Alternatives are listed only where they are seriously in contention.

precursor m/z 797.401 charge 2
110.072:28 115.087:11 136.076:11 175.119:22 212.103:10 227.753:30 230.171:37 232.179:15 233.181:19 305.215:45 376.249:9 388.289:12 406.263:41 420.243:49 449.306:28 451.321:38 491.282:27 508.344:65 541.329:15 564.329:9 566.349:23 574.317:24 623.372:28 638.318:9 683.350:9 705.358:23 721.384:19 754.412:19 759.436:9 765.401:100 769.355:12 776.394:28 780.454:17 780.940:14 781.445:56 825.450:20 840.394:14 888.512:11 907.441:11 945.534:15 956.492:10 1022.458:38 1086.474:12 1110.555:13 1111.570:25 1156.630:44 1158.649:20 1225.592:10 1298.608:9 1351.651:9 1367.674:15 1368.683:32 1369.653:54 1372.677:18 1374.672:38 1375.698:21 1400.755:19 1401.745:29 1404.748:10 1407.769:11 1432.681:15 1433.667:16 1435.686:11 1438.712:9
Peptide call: [TMTpro]-DAM[Oxidation]MAMN[Deamidated]GK[TMTpro]
Confidence: 99%
Modifications: a TMTpro tag on the N-terminus, oxidation on M3, deamidation on N7 and a TMTpro tag on K9; Molecular formula: C53[13C]14H114N12[15N]4O21S3; Explained intensity: 36%; Cleavages seen: 8 of 8; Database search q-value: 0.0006; Organism: Homo sapiens; Order taken from the database: none
What each peak is: 451.321 -> y1 | 508.344 -> y2 | 623.372 -> y3 | 754.412 -> y4 | 825.450 -> y5 | 956.492 -> y6 | 420.243 -> b1 | 491.282 -> b2 | 638.318 -> b3 | 769.355 -> b4 | 840.394 -> b5 | 1086.474 -> b7 | 574.317 -> b3-CH4SO | 705.358 -> b4-CH4SO | 776.394 -> b5-CH4SO | 907.441 -> b6-CH4SO | 765.401 -> precursor-CH4SO++ | 305.215 -> whole tag

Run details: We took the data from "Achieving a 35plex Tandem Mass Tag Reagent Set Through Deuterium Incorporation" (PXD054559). This sample is of Homo sapiens origin. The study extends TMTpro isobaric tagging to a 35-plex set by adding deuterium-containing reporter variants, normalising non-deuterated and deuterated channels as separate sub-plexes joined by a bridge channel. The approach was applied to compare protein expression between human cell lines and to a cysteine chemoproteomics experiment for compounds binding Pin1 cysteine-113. The sample: material: cells. The proteins underwent trypsin digestion. How were the ions fragmented? By HCD.